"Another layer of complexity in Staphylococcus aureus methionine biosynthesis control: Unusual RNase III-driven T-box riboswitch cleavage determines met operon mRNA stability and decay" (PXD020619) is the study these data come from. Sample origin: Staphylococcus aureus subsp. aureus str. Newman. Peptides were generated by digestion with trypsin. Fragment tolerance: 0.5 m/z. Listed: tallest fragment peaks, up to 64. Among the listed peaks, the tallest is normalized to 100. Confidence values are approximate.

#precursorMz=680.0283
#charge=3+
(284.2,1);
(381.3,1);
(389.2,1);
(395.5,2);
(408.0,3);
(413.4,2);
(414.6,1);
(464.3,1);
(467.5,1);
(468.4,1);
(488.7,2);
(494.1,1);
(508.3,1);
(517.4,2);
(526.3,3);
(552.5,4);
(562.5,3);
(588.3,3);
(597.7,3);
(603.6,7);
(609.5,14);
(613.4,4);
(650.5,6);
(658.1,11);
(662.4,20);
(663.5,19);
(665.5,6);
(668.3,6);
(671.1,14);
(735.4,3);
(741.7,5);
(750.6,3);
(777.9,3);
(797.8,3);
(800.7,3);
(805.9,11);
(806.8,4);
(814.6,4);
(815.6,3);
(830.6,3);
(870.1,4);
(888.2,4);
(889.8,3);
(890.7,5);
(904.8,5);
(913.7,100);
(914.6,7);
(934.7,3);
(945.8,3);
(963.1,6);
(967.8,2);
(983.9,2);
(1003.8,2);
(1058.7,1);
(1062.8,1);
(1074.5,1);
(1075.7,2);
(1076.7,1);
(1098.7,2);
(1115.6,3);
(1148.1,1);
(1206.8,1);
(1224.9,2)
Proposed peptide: IVSQEQETFLLHGVTGSGK[Label:13C(6)15N(2)] [99%]
Mods: a heavy SILAC label on K19; Formula: C83[13C]6H144N22[15N]2O30; Monoisotopic mass: 2037.0622 Da; Matched intensity: 40%; Bond coverage: 6 of 18; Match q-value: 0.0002; Source protein: Replication restart protein PriA (priA, A0A0H3K881); Protein positions: 280-298; Protein's organism: Staphylococcus aureus; Measured neutral mass: 2037.063 Da
Ion assignments: y11++ = 562.5 | y15++ = 805.9 | y16++ = 870.1 | y17++ = 913.7 | y17+++ = 609.5 | y18++ = 963.1 | b10++ = 588.3